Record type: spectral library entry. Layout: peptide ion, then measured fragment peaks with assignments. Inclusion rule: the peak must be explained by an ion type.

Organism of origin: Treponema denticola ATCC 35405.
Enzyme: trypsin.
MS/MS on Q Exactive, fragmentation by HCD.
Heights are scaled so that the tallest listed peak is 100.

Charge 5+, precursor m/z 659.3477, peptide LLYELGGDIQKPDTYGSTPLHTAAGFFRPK
120.081|27.3 "immonium F"
129.066|2.1 "int AG"
129.102|27.0 "y1-H2O"
130.086|3.9 "y1-NH3"
136.076|100.0 "immonium Y"
143.082|2.5 "int AA"
143.118|2.3 "int LG-CO"
147.113|7.6 "y1"
171.113|3.2 "int LG"
199.181|42.3 "a2"
201.124|6.6 "int DI-CO"
213.087|6.7 "int PD"
215.139|9.4 "int EL-CO"
225.123|4.5 "int EL-H2O"
226.154|2.1 "y2-H2O"
227.176|21.5 "b2"
228.134|3.0 "int LGG"
229.118|2.7 "int DI"
230.077|10.3 "int GGD"
237.122|2.8 "int TY-CO"
239.115|5.1 "int HT"
242.150|5.7 "int IQ"
243.134|2.9 "int EL"
244.166|4.6 "y2"
249.160|8.2 "int LY-CO"
251.149|2.0 "y6^3+"
257.161|4.1 "int QK"
265.119|31.0 "int TY"
277.155|5.3 "int LY"
286.139|3.5 "int GDI"
293.113|25.3 "int YE"
296.125|2.8 "int PDT-H2O"
314.135|6.8 "int PDT"
343.161|12.1 "int LGGD"
348.203|3.6 "int PLH"
390.239|4.0 "b3"
400.267|2.1 "y3"
406.197|7.5 "int LYE"
442.232|3.0 "int KPDT"
519.284|4.9 "b4"
547.339|5.0 "y4"
557.302|10.3 "y10-H2O^2+"
566.303|8.2 "y10^2+"
671.377|12.2 "y12^2+"
721.901|2.1 "y13^2+"
751.425|11.0 "y6"
784.921|3.7 "y15-H2O^2+"
793.927|6.6 "y15^2+"
794.426|7.4 "y15^2+ iso1"
822.463|12.3 "y7"
875.457|3.0 "y16^2+"
876.465|3.2 "y8-NH3"
893.501|16.6 "y8"
925.986|3.2 "y17^2+"
994.548|22.0 "y9"
1023.016|4.4 "y19-H2O^2+"
1032.026|8.5 "y19^2+"
1131.608|8.7 "y10"
1341.741|7.5 "y12"
ID confidence: 0.99

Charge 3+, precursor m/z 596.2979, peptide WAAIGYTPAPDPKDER
136.076|47.2 "immonium Y"
141.102|13.9 "int PA-CO"
143.118|13.0 "int IG-CO"
157.134|16.2 "int AI-CO"
159.092|47.7 "immonium W"
169.097|12.5 "int PA"
171.113|17.1 "int IG"
175.119|25.9 "y1"
181.097|3.8 "int TP-H2O"
185.092|5.9 "int PD-CO"
185.128|7.6 "int AI"
193.097|16.4 "int GY-CO"
199.108|6.3 "int TP"
213.087|11.2 "int PD"
221.092|12.0 "int GY"
226.155|7.8 "int PK"
230.129|26.9 "a2"
237.122|2.9 "int YT-CO"
242.150|6.5 "int AIG"
244.130|4.9 "int KD"
252.133|3.2 "int TPA-H2O"
258.124|41.6 "b2"
265.119|6.0 "int YT"
270.146|4.9 "int TPA"
287.135|3.3 "y2-NH3"
304.130|7.2 "int GYT-H2O"
304.162|58.3 "y2"
322.140|10.5 "int GYT"
322.672|17.9 "y5^2+"
329.161|22.8 "b3"
341.184|5.4 "int DPK"
381.178|4.5 "int PAPD"
419.190|5.5 "y3"
428.713|13.0 "y7^2+"
464.231|5.5 "y8^2+"
512.757|5.8 "y9^2+"
547.288|3.9 "y4"
553.264|3.8 "int PDPKD"
627.311|8.3 "y5-NH3"
644.337|100.0 "y5"
721.352|2.6 "y13-NH3^2+"
759.362|3.4 "y6"
856.417|18.5 "y7"
927.455|5.4 "y8"
1024.508|30.8 "y9"
1125.556|4.5 "y10"
1345.643|2.7 "y12"
ID confidence: 0.99

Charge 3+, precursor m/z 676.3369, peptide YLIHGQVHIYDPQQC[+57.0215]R
133.043|3.7 "immonium C(cam)"
136.076|52.2 "immonium Y"
175.119|18.0 "y1"
249.160|36.6 "a2"
277.155|15.4 "b2"
318.126|4.3 "y2-NH3"
323.146|6.5 "int HGQ"
422.216|13.9 "int HGQV"
474.753|4.9 "b8^2+"
529.239|3.5 "int HIYD"
671.292|7.7 "y5-NH3"
688.320|100.0 "y5"
712.379|5.6 "b6"
803.346|6.0 "y6"
811.450|9.4 "b7"
819.384|3.3 "y13^2+"
966.407|13.5 "y7"
1079.495|8.1 "y8"
1216.546|5.5 "y9"
ID confidence: 0.99

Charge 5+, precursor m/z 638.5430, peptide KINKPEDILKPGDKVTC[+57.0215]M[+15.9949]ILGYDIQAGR
133.043|9.6 "immonium C(cam)"
136.076|100.0 "immonium Y"
158.093|12.1 "y1-NH3"
175.119|38.0 "y1"
232.141|23.6 "y2"
242.186|6.8 "b2"
303.178|32.6 "y3"
413.226|13.0 "b7^2+"
414.210|16.4 "y4-NH3"
431.238|48.5 "y4"
484.330|7.2 "b4"
544.322|23.7 "y5"
590.357|5.6 "b10^2+"
659.351|16.4 "y6"
695.374|7.8 "b18^3+"
879.431|25.3 "y8"
938.537|8.6 "b8"
992.519|8.5 "y9"
1051.619|12.8 "b9"
ID confidence: 0.99

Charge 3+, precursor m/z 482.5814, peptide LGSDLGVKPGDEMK
129.102|100.0 "y1-H2O"
130.086|21.6 "y1-NH3"
143.118|9.0 "a2"
147.113|28.7 "y1"
171.113|13.2 "b2"
240.134|3.0 "b3-H2O"
242.077|15.8 "int GSD-H2O"
258.144|6.2 "b3"
260.088|9.6 "int GSD"
270.108|8.8 "int PGD"
278.153|11.4 "y2"
283.176|8.3 "int KPG"
286.141|5.6 "int DLG"
355.158|3.1 "b4-H2O"
373.172|5.8 "b4"
389.185|6.6 "y3-H2O"
399.151|15.5 "int PGDE"
407.197|4.4 "y3"
528.285|8.7 "y10-H2O^2+"
530.192|6.0 "int PGDEM"
537.285|3.8 "y10^2+"
579.243|4.5 "y5"
658.284|8.2 "y6-H2O"
676.298|48.8 "y6"
804.392|10.7 "y7"
960.482|10.0 "y9"
ID confidence: 0.99

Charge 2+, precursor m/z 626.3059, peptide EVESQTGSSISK
129.102|35.4 "y1-H2O"
130.086|9.4 "y1-NH3"
147.113|12.3 "y1"
159.077|1.4 "int TG"
189.087|3.8 "int ES-CO"
198.087|3.0 "int SQ-H2O"
199.071|13.5 "int ES-H2O"
201.123|100.0 "a2"
211.107|29.8 "b2-H2O"
212.102|2.6 "int QT-H2O"
216.098|11.3 "int SQ"
216.133|8.9 "y2-H2O"
217.082|7.4 "int ES"
229.118|18.3 "b2"
230.115|1.3 "int QT"
234.145|38.0 "y2"
299.136|1.4 "int SQT-H2O"
317.145|2.6 "int SQT"
327.129|7.1 "int ESQ-H2O"
333.139|2.8 "int TGSS"
340.151|8.1 "b3-H2O"
345.139|1.3 "int ESQ"
347.229|10.2 "y3"
395.207|2.2 "y8-H2O^2+"
427.182|2.9 "b4-H2O"
434.260|14.0 "y4"
521.295|9.7 "y5"
560.300|3.2 "y6-H2O"
578.313|31.5 "y6"
661.347|3.9 "y7-H2O"
679.361|35.3 "y7"
789.406|2.9 "y8-H2O"
790.394|10.6 "y8-NH3"
807.419|3.9 "y8"
876.439|2.7 "y9-H2O"
894.451|20.6 "y9"
1005.489|5.3 "y10-H2O"
1023.495|13.3 "y10"
ID confidence: 0.99